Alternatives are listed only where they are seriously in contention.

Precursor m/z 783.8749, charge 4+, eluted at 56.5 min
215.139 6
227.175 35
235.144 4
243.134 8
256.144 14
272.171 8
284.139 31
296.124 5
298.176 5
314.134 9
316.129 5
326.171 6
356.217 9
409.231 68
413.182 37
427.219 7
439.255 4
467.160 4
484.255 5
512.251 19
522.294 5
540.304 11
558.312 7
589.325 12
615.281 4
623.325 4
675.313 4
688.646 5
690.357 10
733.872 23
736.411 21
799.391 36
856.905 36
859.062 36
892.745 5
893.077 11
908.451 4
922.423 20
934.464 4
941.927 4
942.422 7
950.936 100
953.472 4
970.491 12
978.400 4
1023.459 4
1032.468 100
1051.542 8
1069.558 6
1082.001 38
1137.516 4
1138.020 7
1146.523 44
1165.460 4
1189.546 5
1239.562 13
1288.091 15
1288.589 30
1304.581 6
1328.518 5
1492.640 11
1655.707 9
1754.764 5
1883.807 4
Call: ILETTPWEVYGMDMSSDRLGDLVDHPR, very strong
Modifications: none
Molecular formula: C136H210N36O45S2
Calculated mass: 3131.4692 Da
Mass error: +0.4 ppm
Intensity explained: 89%
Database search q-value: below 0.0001
Neutral mass: 3131.470 Da
Fragment ions: [(272.171, "y2"), (409.231, "y3"), (623.325, "y5"), (736.411, "y6"), (908.451, "y8"), (589.325, "y10²⁺"), (690.357, "y12²⁺"), (733.872, "y13²⁺"), (799.391, "y14²⁺"), (856.905, "y15²⁺"), (922.423, "y16²⁺"), (615.281, "y16³⁺"), (950.936, "y17²⁺"), (1032.468, "y18²⁺"), (688.646, "y18³⁺"), (1082.001, "y19²⁺"), (1146.523, "y20²⁺"), (1239.562, "y21²⁺"), (1288.091, "y22²⁺"), (859.062, "y22³⁺"), (892.745, "y23³⁺"), (227.175, "b2"), (356.217, "b3"), (558.312, "b5"), (970.491, "b8"), (1069.558, "b9"), (941.927, "y17-H2O²⁺"), (942.422, "y17-NH3²⁺"), (1023.459, "y18-H2O²⁺"), (1137.516, "y20-H2O²⁺"), (1138.020, "y20-NH3²⁺"), (439.255, "b4-H2O"), (540.304, "b5-H2O"), (1051.542, "b9-H2O"), (215.139, "int. LE-CO"), (243.134, "int. LE"), (256.144, "int. PW-CO"), (284.139, "int. PW"), (316.129, "int. WE"), (413.182, "int. PWE"), (467.160, "int. YGMD"), (512.251, "int. PWEV"), (675.313, "int. PWEVY"), (893.077, "y23³⁺ isotope"), (1288.589, "y22²⁺ isotope")]

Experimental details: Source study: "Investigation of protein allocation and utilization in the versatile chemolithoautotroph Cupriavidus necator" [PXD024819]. Origin (species): Cupriavidus necator H16. Experimental condition: strain: H16 (DSM 428); genome: GCA_000009285.2; material: whole cells; setting: chemostat steady state; medium: minimal medium, ammonium limitation (fructose carbon source); dilution rate: 0.20 per hour. Digested with trypsin. Data were collected with HCD fragmentation on Q Exactive HF.